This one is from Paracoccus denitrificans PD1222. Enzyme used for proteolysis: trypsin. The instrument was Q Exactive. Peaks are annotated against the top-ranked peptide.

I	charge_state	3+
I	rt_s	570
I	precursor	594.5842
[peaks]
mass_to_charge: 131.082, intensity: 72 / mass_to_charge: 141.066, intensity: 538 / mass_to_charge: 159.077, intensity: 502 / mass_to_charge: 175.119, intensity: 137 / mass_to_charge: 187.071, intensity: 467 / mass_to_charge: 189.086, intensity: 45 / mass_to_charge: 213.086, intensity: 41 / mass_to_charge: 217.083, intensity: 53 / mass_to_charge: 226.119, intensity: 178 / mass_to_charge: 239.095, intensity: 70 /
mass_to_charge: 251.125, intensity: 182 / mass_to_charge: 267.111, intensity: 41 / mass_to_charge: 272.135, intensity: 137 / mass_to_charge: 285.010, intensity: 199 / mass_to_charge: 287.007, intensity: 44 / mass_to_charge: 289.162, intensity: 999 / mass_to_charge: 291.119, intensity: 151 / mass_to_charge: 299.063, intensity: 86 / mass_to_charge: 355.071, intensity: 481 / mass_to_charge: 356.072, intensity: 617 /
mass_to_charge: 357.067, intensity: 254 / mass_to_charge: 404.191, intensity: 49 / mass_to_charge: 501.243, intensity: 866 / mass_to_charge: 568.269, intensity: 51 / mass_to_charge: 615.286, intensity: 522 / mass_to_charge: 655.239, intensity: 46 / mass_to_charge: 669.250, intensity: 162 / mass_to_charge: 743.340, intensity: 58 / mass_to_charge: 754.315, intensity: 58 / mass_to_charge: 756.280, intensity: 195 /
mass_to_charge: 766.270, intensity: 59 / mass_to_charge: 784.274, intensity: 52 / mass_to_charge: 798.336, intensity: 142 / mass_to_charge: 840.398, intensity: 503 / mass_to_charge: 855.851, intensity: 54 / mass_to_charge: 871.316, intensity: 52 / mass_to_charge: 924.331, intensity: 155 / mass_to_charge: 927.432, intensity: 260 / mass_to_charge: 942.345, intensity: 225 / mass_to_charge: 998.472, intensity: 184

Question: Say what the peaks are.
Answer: y1 175.119, y2 289.162, y3 404.191, y4 501.243, y4²⁺ 251.125, y5 615.286, y6 743.340, y7 840.398, y8 927.432, y9 998.472, y10²⁺ 568.269, y14²⁺ 798.336, y15²⁺ 855.851, b2 187.071, b7 784.274, b9 942.345, y2-NH3 272.135, b7-H2O 766.270, b9-H2O 924.331, a2 159.077, a7 756.280, DT-CO internal 189.086, PD internal 213.086, DT internal 217.083, PQ internal 226.119, EH internal 267.111

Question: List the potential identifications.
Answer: ADTDDEHASPQNPDNR (very strong, 99%)

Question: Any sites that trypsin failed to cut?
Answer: No.

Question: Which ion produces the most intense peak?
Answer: The peak at m/z 289.162 is y2: the last 2 residues (NR), charge 1+.

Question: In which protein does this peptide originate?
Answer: Cbb3-type cytochrome c oxidase subunit CcoP (ccoP, A1B348), residues 2 to 17.